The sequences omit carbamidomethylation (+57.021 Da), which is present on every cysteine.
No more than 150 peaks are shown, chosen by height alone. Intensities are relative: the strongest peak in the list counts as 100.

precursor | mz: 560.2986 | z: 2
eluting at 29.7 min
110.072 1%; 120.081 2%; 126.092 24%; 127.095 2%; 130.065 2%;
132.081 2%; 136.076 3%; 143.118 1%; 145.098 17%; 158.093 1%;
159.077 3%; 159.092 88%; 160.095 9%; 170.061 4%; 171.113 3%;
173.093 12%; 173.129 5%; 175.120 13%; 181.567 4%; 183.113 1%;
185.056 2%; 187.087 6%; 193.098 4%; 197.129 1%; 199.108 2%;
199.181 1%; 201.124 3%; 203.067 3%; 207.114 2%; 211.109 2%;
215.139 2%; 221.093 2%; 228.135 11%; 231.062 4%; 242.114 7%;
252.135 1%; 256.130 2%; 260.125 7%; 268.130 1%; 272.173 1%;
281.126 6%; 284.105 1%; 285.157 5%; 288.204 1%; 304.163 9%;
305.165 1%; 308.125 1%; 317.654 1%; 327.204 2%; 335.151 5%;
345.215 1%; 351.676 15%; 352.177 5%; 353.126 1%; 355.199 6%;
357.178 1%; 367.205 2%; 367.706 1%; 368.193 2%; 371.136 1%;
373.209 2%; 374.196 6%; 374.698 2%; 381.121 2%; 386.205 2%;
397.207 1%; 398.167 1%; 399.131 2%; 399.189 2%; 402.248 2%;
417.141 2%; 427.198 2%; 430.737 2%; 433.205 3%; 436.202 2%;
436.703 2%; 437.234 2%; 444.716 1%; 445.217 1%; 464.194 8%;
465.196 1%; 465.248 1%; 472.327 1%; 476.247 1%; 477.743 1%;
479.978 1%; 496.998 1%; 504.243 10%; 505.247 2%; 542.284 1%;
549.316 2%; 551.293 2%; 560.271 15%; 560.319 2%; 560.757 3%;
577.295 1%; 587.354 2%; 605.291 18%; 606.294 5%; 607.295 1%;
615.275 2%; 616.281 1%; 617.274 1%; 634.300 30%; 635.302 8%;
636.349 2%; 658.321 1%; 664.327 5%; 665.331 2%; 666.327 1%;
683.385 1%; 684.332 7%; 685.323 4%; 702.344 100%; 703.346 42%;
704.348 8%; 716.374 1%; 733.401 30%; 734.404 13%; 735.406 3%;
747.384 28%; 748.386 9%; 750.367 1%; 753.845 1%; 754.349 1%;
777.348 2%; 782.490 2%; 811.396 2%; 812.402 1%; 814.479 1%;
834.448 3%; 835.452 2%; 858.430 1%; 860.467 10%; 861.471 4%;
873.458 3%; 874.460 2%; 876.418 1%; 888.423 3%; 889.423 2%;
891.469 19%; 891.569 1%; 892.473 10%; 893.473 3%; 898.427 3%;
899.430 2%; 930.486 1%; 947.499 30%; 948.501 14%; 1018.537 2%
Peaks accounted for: y1 +R = 175.120, y2 +C = 335.151, y3 +E = 464.194, y4 +K[Acetyl] = 634.300, y4^2 = 317.654, y5 +I = 747.384, y5^2 = 374.196, y6 +L = 860.467, y6^2 = 430.737, y7 +S = 947.499, y8 +A = 1018.537, b2 +TA = 173.093, b3 +S = 260.125, b4 +L = 373.209, y1-17 = 158.093, y4-17 = 617.274, y7-18^2 = 465.248, b3-18 = 242.114, b4-18 = 355.199, a2 = 145.098, a4 = 345.215, prec-18^2 = 551.293, K(ac)-17 immonium = 126.092, K(ac) immonium = 143.118, K(ac)-17 immonium iso1 = 127.095, y5^2 iso1 = 374.698, y3 iso1 = 465.196, y4 iso1 = 635.302, y5 iso1 = 748.386, y6 iso1 = 861.471, y7 iso1 = 948.501
Best candidate: TASLIK[Acetyl]ECR
Confidence: high
Lower-ranked matches: none found
Modifications: acetylation on K6 | Theoretical neutral mass: 1118.5754 Da | Mass error: +6.5 ppm | Matched intensity: 29% | Bond coverage: 8 of 8 | From protein: BTB/POZ domain-containing protein YLR108C (YLR108C, Q12259) | Residues: 202-210 | Species: Saccharomyces cerevisiae | Measured neutral mass: 1118.583 Da
Probably co-isolated: DDWPTAEER/2 at m/z 559.74, with b2 = 231.062, y2 = 304.163, b3 = 417.141, y3 = 433.205, y4 = 504.243, y5 = 605.291, y6 = 702.344, y7 = 888.423

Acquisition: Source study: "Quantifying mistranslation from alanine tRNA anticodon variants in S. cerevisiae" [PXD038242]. Organism of origin: Saccharomyces cerevisiae. The study measures how much alanine is wrongly incorporated into yeast proteins when cells express one of 57 alanine tRNAs with altered anticodons. Each strain carries a single-copy plasmid with one tRNA variant under doxycycline induction, and the proteome is analysed by LC-MS/MS to detect substitutions of the codon-specified amino acid by alanine. Peptides were generated by digestion with trypsin. How were the spectra acquired? On Orbitrap Eclipse, using HCD.